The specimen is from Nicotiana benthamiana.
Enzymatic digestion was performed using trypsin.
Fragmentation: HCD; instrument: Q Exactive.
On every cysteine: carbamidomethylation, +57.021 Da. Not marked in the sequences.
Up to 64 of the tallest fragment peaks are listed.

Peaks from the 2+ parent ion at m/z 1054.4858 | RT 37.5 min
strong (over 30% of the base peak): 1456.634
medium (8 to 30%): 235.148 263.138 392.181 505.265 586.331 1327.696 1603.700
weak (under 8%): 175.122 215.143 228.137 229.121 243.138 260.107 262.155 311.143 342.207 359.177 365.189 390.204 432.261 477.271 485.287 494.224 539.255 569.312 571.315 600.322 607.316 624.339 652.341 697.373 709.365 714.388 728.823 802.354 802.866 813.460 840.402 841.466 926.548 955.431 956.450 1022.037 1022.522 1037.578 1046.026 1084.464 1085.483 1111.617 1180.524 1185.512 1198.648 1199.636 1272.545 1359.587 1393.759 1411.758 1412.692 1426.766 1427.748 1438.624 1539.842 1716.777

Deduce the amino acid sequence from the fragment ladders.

The neutral mass calculated from the precursor m/z 1054.4858 and charge 2+ is 2106.957 Da.

y series, read from the C-terminus, beginning at water plus a proton (19.018):
y1 175.122: +156.104 = R
y2 262.155: +87.033 = S
y4 432.261: +170.106 = tentatively A + V, or G + L/I, order unknown
y6 709.365: +277.104 = tentatively N + Y, order unknown
y7 840.402: +131.037 = M
y8 955.431: +115.029 = D
y9 1084.464: +129.033 = E
y10 1185.512: +101.048 = T
y11 1272.545: +87.033 = S
y12 1359.587: +87.042 = S
y13 1456.634: +97.047 = P
y14 1603.700: +147.066 = F
y15 1716.777: +113.077 = L/I
Difference between MH+ and the last y ion: 391.19 = a gap, not read here

b series (read from the N-terminus; start 1.007, a proton):
b2 263.138: +262.131 = tentatively V + Y, order unknown
b3 392.181: +129.043 = E
b4 505.265: +113.084 = L/I
b5 652.341: +147.076 = F

Reading, N- to C-terminus: <262.131>ELFPSSTEDM<277.104><170.106>SR (unresolved stretches are given as masses). I and L are not distinguished.

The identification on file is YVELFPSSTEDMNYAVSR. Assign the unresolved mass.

262.131 Da is YV, whose residues add up to 262.132.
277.104 Da is NY, whose residues add up to 277.106.
170.106 Da is AV, whose residues add up to 170.106.
The peptide's calculated mass is 2106.957 Da.

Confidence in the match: 99%
Assigned peaks: y1 175.12; y2 262.16; y4 432.26; y6 709.37; y7 840.40; y8 955.43; y9 1084.46; y10 1185.51; y11 1272.55; y12 1359.59; y13 1456.63; y13++ 728.82; y14 1603.70; y14++ 802.35; y15 1716.78; b2 263.14; b3 392.18; b4 505.27; b5 652.34; y13-H2O 1438.62; a2 235.15; a4 477.27; a5 624.34; int(ELF) 390.20